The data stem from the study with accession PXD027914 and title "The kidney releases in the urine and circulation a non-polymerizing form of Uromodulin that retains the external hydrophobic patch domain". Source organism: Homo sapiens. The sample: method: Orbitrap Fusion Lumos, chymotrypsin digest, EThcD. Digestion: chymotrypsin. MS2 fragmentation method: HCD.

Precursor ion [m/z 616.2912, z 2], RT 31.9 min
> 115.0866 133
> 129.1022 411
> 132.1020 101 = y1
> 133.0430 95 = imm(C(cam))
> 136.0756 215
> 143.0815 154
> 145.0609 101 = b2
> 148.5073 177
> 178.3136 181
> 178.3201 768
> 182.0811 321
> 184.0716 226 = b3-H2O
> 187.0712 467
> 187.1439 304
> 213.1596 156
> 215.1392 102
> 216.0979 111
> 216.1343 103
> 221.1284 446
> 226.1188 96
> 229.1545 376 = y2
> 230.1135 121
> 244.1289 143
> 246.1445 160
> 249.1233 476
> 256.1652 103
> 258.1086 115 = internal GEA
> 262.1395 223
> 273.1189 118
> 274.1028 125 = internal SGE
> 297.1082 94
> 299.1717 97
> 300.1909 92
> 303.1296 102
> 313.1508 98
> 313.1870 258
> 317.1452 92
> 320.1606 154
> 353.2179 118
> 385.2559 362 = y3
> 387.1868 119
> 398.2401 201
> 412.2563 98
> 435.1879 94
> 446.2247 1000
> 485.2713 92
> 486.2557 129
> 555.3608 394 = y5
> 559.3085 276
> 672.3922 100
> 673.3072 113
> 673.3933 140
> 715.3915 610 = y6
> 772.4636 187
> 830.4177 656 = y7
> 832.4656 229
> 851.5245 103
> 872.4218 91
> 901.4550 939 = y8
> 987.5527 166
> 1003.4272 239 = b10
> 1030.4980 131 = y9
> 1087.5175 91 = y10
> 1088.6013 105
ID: GSGEADC(+57.02)GLRPL
Conf.: 0.99
PTMs: carbamidomethylation on C7
Molecular formula: C49H82N16O19S
Calculated mass: 1230.5663 Da
Explained intensity: 32%
Bond coverage: 9 of 11
Protein match: Prothrombin (F2, P00734)
Organism: Homo sapiens
Measured neutral mass: 1230.568 Da
Order taken from the database: G1-S2, G8-L9